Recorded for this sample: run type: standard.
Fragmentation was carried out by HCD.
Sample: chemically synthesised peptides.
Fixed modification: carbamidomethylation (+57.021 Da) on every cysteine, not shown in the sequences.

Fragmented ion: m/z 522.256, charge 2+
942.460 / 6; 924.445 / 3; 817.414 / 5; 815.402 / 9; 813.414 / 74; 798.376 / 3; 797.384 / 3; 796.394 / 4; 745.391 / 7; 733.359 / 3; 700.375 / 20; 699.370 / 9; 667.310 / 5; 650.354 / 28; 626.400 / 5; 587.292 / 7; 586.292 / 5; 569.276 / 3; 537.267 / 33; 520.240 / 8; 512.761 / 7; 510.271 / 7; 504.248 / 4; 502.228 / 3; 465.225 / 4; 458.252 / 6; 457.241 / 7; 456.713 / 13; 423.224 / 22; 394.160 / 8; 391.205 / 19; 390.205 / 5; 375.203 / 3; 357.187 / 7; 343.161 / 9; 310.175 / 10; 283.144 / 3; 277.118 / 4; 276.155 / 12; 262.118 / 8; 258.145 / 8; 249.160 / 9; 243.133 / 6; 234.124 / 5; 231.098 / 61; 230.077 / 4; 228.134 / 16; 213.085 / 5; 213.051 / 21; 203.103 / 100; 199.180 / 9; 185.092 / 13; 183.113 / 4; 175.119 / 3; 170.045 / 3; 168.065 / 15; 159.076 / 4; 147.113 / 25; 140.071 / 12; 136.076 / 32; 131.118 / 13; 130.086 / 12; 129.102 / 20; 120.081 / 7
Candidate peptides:
#1 TEYLNFEK (0.99)
Theoretical neutral mass: 1042.4971 Da | Observed mass: 1042.497 Da
Explained peaks: y_1 147.113; y_2 276.155; y_3 423.224; y_4 537.267; y_5 650.354; y_6 813.414; y_7 942.460; b_2 231.098; b_3 394.160; y_1-18 129.102; y_1-17 130.086; y_2-18 258.145; y_4-17 520.240; y_6-17 796.394; y_7-18 924.445; b_2-18 213.085; a_2 203.103; int LN 228.134; int NF-28 234.124; int NF 262.118; int FE 277.118; int LNF 375.203; int LNFE 504.248; Imm-F 120.081; Imm-Y 136.076